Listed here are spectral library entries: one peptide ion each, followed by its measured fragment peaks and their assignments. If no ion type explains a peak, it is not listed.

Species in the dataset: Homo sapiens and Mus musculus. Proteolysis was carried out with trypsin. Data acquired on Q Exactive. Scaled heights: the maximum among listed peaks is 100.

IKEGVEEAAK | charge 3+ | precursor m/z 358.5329
(84.045,19) <imm(E-H2O)>
(84.081,97) <imm(K-NH3)>
(86.097,100) <imm(L/I)>
(102.055,25) <imm(E)>
(129.102,86) <y1-H2O>
(130.086,16) <y1-NH3>
(147.113,34) <y1>
(218.150,19) <y2>
(289.187,15) <y3>
(400.220,8) <y4-H2O>
(418.230,13) <y4>
(471.748,5) <y9-H2O++>
(472.244,6) <y9-NH3++>
(480.754,15) <y9++>
(529.261,9) <y5-H2O>
(547.273,12) <y5>
(703.363,5) <y7>
(832.407,5) <y8>
Confidence: 99%

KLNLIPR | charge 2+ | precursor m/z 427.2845
(70.066,37) <imm(P)>
(84.081,78) <imm(K-NH3)>
(86.097,100) <imm(L/I)>
(87.056,6) <imm(N)>
(101.108,7) <a1>
(175.119,19) <y1>
(272.172,8) <y2>
(612.382,20) <y5>
(725.466,9) <y6>
Confidence: 99%

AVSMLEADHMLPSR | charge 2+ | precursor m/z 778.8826
(110.072,55) <imm(H)>
(143.118,62) <a2>
(171.113,51) <b2>
(175.119,99) <y1>
(183.149,47) <internal LP-CO>
(185.092,35) <internal PS>
(211.144,29) <internal LP>
(240.134,38) <b3-H2O>
(258.144,67) <b3>
(359.203,100) <y3>
(472.287,35) <y4>
(584.791,28) <y10++>
(603.331,33) <y5>
(693.830,57) <y12++>
(740.390,63) <y6>
(855.413,43) <y7>
(926.448,66) <y8>
(1055.491,84) <y9>
(1168.579,54) <y10>
(1386.656,46) <y12>
Confidence: 99%